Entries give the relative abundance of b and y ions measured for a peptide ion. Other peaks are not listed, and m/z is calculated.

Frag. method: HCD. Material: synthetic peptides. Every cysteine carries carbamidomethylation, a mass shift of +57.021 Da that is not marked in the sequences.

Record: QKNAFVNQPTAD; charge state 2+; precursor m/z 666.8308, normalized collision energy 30
(134.045,4) y1
(205.082,11) y2
(257.161,2) b2
(306.130,8) y3
(371.204,4) b3
(401.714,3) b7(2+)
(403.182,100) y4
(442.241,4) b4
(465.743,6) b8(2+)
(531.241,6) y5
(564.793,2) b10(2+)
(589.309,5) b5
(600.312,2) b11(2+)
(645.284,4) y6
(688.378,7) b6
(744.352,2) y7
(802.421,8) b7
(891.421,2) y8
(930.479,16) b8
(1128.580,1) b10

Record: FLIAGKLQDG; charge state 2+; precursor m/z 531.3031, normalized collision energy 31
(191.066,6) y2
(261.160,100) b2
(319.125,5) y3
(374.244,12) b3
(401.227,8) y8(2+)
(432.209,5) y4
(445.281,3) b4
(560.304,6) y5
(617.325,48) y6
(630.397,2) b6
(688.362,91) y7
(801.446,82) y8
(871.540,2) b8
(914.531,4) y9

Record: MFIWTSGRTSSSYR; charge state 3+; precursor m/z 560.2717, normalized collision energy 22
(279.116,39) b2
(392.200,11) b3
(457.228,3) y8(2+)
(500.744,9) y9(2+)
(551.268,35) y10(2+)
(578.280,2) b4
(644.307,94) y11(2+)
(700.849,100) y12(2+)
(774.384,27) y13(2+)

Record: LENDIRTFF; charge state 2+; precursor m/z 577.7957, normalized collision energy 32
(166.086,14) y1
(243.134,35) b2
(313.155,3) y2
(357.177,3) b3
(421.722,2) b7(2+)
(472.204,4) b4
(570.303,18) y4
(683.388,62) y5
(741.389,4) b6
(798.414,20) y6
(842.437,6) b7
(912.457,100) y7
(989.505,5) b8
(1041.500,35) y8